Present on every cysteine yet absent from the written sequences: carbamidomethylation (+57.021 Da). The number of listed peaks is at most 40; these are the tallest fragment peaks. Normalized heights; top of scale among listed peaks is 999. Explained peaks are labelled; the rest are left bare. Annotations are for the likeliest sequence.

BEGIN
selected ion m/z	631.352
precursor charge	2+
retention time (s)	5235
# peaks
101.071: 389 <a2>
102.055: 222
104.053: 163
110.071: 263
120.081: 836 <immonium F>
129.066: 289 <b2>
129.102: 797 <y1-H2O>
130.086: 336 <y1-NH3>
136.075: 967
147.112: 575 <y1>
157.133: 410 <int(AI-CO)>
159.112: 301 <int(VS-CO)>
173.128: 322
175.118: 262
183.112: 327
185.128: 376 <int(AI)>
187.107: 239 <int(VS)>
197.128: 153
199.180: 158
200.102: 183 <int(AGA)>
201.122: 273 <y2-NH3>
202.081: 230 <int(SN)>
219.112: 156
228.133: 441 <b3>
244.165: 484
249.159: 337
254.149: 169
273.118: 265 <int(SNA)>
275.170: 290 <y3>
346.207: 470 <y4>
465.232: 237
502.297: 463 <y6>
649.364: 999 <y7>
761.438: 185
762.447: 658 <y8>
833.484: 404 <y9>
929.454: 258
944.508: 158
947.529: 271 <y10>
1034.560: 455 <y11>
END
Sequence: GAVSNAIFGVAGAK (0.90)
PTMs: none
Intensity explained: 67%
Backbone bonds with an ion: 10 of 13
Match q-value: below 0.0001
Source protein: Poly [ADP-ribose] polymerase (parp14rs1, A0A671W0L9)
Species: Sparus aurata
Precursor neutral mass: 1260.689 Da

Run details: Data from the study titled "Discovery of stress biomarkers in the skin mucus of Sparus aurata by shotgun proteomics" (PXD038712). The sample material stems from Sparus aurata. Experimental condition: material: skin mucus; treatment: hypoxia. Proteins were subjected to digestion with trypsin. Instrument of acquisition: Q Exactive.